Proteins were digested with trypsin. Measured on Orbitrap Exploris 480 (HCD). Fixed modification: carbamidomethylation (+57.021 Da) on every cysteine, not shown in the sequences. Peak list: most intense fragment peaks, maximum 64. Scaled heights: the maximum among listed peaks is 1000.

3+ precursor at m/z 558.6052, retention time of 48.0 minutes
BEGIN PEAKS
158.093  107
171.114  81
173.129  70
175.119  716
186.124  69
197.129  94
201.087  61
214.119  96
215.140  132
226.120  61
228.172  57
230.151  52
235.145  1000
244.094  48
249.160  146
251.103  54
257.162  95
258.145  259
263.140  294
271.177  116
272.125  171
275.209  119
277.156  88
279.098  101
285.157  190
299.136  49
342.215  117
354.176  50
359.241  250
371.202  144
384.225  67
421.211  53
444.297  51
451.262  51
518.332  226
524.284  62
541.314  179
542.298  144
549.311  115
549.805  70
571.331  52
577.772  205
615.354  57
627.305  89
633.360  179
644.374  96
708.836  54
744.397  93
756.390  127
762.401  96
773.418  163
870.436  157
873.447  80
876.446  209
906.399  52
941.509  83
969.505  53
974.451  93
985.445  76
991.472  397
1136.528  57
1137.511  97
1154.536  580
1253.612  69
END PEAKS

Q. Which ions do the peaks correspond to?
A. 275.209: y2 +KK; 518.332: y5 +GSV; 633.360: y6 +D; 762.401: y7 +E; 876.446: y8 +N; 991.472: y9 +D; 1154.536: y10 +Y; 577.772: y10(2+); 1253.612: y11 +V; 627.305: y11(2+); 708.836: y12(2+) +Y; 258.145: b3 +SGI; 421.211: b4 +Y; 615.354: y6-H2O; 744.397: y7-H2O; 974.451: y9-NH3; 1136.528: y10-H2O; 1137.511: y10-NH3; 230.151: a3

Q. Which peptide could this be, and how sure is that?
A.
#1 SGIYVYDNEDGSVKK (confidence 0.99)

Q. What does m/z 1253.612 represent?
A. m/z 1253.612 is y11: the last 11 residues (VYDNEDGSVKK), charge 1+.

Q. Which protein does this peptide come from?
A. Uncharacterized protein (101742613, A0A8R2AQY0), residues 126 to 140.

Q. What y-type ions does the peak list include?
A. y2, y5, y6, y7, y8, y9, y10, y11 and y12.